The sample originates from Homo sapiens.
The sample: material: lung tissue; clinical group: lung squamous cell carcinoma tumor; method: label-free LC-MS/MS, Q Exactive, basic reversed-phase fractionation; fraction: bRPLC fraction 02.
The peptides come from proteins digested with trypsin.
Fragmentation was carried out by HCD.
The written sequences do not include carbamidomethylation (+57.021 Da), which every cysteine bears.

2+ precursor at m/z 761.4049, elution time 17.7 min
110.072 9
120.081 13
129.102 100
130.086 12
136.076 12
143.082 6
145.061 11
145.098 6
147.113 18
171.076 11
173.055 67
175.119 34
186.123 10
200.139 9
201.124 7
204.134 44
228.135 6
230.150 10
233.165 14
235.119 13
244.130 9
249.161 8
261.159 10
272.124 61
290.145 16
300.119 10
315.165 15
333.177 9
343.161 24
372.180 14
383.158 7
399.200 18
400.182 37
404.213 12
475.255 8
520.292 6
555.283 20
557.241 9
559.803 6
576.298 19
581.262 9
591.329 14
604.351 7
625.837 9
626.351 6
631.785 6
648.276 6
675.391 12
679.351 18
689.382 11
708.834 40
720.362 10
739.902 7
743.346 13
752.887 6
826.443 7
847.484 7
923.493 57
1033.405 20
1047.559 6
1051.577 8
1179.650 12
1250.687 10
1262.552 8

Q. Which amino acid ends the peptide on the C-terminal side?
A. Lysine (K).

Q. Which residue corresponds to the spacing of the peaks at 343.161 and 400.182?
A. Peak-to-peak difference 57.021; matches glycine (G), residue mass 57.021.

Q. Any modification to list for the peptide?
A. Modified: yes (carbamylation on the N-terminus).

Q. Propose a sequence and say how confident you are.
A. (carb)-EVAGAKPHITAAEGK, 99%

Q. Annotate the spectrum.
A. 110.07 [H immonium], 129.10 [y1-H2O], 130.09 [y1-NH3], 143.08 [internal AA], 145.06 [a1], 147.11 [y1], 173.06 [b1], 186.12 [y2-H2O], 200.14 [internal AK], 204.13 [y2], 228.14 [internal VAG], 235.12 [internal PH], 244.13 [a2], 272.12 [b2], 315.17 [a3], 333.18 [y3], 343.16 [b3], 400.18 [b4], 404.21 [y4], 475.26 [y5], 559.80 [b11 2+], 576.30 [y6], 591.33 [internal PHITAA], 689.38 [y7], 752.89 [prec-NH3 2+], 826.44 [y8], 923.49 [y9], 1047.56 [b10], 1051.58 [y10], 1179.65 [y12], 1250.69 [y13]

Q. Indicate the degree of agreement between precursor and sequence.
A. Calc. m/z 761.4046, error +0.4 ppm.

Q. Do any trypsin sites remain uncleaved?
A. No.